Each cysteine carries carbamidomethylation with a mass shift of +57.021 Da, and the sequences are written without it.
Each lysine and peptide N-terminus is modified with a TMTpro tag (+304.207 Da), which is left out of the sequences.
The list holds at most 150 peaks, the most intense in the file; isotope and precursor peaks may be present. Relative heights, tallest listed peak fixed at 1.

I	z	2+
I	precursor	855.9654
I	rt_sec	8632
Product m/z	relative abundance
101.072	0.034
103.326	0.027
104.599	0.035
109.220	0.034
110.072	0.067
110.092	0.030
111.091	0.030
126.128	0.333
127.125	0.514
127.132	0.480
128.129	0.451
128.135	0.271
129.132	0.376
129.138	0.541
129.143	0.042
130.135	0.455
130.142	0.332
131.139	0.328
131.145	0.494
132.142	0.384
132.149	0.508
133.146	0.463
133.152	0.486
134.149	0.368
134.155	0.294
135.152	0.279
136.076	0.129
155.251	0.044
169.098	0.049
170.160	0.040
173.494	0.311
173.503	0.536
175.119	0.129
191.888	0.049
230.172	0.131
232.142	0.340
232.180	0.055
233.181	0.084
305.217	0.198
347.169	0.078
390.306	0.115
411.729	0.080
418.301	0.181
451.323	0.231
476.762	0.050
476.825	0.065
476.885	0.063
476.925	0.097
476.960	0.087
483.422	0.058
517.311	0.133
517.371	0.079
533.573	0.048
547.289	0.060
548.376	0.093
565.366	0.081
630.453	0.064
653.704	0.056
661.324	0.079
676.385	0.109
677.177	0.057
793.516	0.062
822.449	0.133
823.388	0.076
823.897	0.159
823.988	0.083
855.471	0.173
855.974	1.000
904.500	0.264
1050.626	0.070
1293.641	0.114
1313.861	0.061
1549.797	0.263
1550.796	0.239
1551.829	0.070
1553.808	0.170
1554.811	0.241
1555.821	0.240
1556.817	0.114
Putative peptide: LVLYQEAAATN(deam)GR
How sure: fairly confident
Alternative assignments: none close
Error: -6.5 ppm; Bond coverage: 8 of 12; Protein: Nucleoporin NDC1 (Ndc1, Q8VCB1); Taxon: Mus musculus; Observed mass: 1709.916 Da; Order not fixed by the main ion series: Q5-E6, A7-T10
Peak annotations: 175.119 -> y1, 232.142 -> y2, 347.169 -> y3, 661.324 -> y7, 1293.641 -> y12, 418.301 -> b1, 517.371 -> b2, 630.453 -> b3, 793.516 -> b4, 1050.626 -> b6, 390.306 -> a1, 855.974 -> precursor++, 101.072 -> imm Q, 136.076 -> imm Y, 305.217 -> cleaved tag, 126.128 -> tag reporter, 127.125 -> tag reporter, 127.132 -> tag reporter, 128.129 -> tag reporter, 128.135 -> tag reporter, 129.132 -> tag reporter, 129.138 -> tag reporter, 129.143 -> tag reporter, 130.135 -> tag reporter, 130.142 -> tag reporter, 131.139 -> tag reporter, 131.145 -> tag reporter, 132.142 -> tag reporter, 132.149 -> tag reporter, 133.146 -> tag reporter, 133.152 -> tag reporter, 134.149 -> tag reporter, 134.155 -> tag reporter, 135.152 -> tag reporter

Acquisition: Organism(s): Mus musculus. The proteins underwent trypsin digestion. Precursors were fragmented using HCD; instrument: Orbitrap Fusion.